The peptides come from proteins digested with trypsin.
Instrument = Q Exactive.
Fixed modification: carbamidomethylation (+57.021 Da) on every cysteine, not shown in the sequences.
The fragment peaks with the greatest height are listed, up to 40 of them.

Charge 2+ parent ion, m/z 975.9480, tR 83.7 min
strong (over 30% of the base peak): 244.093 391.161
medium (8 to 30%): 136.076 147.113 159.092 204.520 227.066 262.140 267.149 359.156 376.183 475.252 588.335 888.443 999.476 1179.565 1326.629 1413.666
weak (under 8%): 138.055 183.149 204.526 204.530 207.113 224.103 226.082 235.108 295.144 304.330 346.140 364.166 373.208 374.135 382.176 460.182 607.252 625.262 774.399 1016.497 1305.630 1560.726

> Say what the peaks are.
y1 +K 147.113, y2 +D 262.140, y3 +N 376.183, y4 +V 475.252, y5 +L 588.335, y7 +GE 774.399, y8 +N 888.443, y9 +Q 1016.497, y10 +Y 1179.565, y11 +F 1326.629, y12 +S 1413.666, y13 +F 1560.726, b2 +DQ 244.093, b3 +F 391.161, b5 +FS 625.262, y3-NH3 359.156, y9-NH3 999.476, b2-H2O 226.082, b2-NH3 227.066, b3-NH3 374.135, b5-H2O 607.252, int. FS-CO 207.113, int. FS 235.108, int. FF-CO 267.149, int. FF 295.144, int. FFS-H2O 364.166, int. FFS 382.176, Imm-Y 136.076

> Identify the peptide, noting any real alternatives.
DQFFSFYQNGELVNDK
Posterior probability: 99%
Competing matches: none

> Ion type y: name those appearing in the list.
y1, y2, y3, y4, y5, y7, y8, y9, y10, y11, y12 and y13.

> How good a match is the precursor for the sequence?
By calculation the m/z is 975.9471, which means an error of +1.0 ppm.

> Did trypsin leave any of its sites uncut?
Zero.